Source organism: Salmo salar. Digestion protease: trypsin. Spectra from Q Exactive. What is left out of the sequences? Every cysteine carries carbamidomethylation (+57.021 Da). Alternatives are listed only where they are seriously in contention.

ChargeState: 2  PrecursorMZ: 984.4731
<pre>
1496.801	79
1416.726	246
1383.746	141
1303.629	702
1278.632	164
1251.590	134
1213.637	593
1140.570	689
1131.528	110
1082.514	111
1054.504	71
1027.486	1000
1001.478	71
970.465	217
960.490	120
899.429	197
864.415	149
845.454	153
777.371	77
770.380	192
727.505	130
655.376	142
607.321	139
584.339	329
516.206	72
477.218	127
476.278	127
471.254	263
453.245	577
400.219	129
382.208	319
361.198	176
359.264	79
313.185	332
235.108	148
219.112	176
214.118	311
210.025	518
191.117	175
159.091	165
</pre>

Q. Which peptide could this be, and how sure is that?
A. TTDSFLYLGAEYMSTIR
Match confidence: almost certain, 99%

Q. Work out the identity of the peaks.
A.
ion	m/z
y4	476.278
y8-NH3 2+	477.218
y5	607.321
y6	770.380
y7	899.429
y8	970.465
y9	1027.486
y10	1140.570
y11	1303.629
y12	1416.726

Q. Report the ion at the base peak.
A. The peak at m/z 1027.486 belongs to y9, i.e. the last 9 residues (GAEYMSTIR), charge 1+.

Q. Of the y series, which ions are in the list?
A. y4, y5, y6, y7, y8, y9, y10, y11 and y12.